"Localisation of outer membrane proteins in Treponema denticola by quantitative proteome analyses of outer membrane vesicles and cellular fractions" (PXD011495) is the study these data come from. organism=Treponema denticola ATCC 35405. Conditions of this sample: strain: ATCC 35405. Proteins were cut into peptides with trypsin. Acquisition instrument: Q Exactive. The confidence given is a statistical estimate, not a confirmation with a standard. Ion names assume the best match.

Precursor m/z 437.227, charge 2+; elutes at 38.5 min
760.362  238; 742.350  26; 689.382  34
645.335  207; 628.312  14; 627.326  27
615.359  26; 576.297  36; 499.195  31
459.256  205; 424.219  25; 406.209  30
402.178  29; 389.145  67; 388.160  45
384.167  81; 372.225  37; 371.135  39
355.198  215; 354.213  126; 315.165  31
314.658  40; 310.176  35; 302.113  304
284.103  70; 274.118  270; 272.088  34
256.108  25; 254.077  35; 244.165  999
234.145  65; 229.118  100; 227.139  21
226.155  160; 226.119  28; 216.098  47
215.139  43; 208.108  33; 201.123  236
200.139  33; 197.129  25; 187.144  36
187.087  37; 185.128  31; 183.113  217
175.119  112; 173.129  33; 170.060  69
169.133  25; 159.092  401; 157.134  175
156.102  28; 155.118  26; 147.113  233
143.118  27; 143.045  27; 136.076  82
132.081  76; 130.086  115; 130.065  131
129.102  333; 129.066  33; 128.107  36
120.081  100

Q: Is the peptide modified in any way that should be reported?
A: No modification to report.

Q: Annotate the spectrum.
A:
y2+	244.17
immonium W	159.09
y1-H2O+	129.10
int. DW	302.11
int. WS	274.12
y6+	760.36
a2+	201.12
y1+	147.11
y3-NH3+	355.20
y5+	645.34
y4+	459.26
y2-H2O+	226.16
y3-H2O+	354.21
y1-NH3+	130.09
b2+	229.12
int. WSQ-H2O	384.17
int. DWS	389.15
int. SQ	216.10
y5-NH3++	314.66
int. DWS-H2O	371.14
y3+	372.23
int. WSQ	402.18
int. QP	226.12
y5-H2O+	627.33
y6-H2O+	742.35
int. WS-H2O	256.11
y2-NH3+	227.14
y5-NH3+	628.31

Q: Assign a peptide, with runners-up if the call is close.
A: IDWSQPK 99%

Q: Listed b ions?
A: b2.

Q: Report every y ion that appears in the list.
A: y1, y2, y3, y4, y5 and y6.

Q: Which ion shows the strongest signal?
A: That's y2+ at m/z 244.165, in other words the last 2 residues (PK), charge 1+.